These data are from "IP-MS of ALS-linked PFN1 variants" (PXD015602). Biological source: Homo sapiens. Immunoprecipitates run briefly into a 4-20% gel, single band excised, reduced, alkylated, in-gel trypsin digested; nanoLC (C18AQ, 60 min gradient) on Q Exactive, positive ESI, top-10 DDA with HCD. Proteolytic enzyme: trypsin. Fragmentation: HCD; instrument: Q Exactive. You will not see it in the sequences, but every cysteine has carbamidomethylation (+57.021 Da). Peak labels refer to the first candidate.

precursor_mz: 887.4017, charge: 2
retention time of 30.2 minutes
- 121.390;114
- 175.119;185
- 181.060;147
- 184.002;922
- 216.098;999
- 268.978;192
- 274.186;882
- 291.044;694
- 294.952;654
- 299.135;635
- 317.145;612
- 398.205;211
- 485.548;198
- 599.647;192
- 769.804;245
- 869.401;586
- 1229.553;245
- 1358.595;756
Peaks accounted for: 175.119 = y1 +R, 274.186 = y2 +V, 869.401 = y7, 1229.553 = y10 +CTV, 1358.595 = y11 +E, 216.098 = b2 +SQ, 317.145 = b3 +T, 299.135 = b3-H2O, 398.205 = b4-H2O
Matches: {"SQTVECTVTYESDVR": "99%"}
Modified residues: only the fixed ones
Formula: C72H116N20O30S
Monoisotopic mass: 1772.7887 Da
Error: +0.1 ppm
Share of listed intensity explained: 60%
Protein match: Mitogen-activated protein kinase kinase kinase 20 (MAP3K20, Q9NYL2)
Protein positions: 507-521
Protein's organism: Homo sapiens
Precursor neutral mass: 1772.789 Da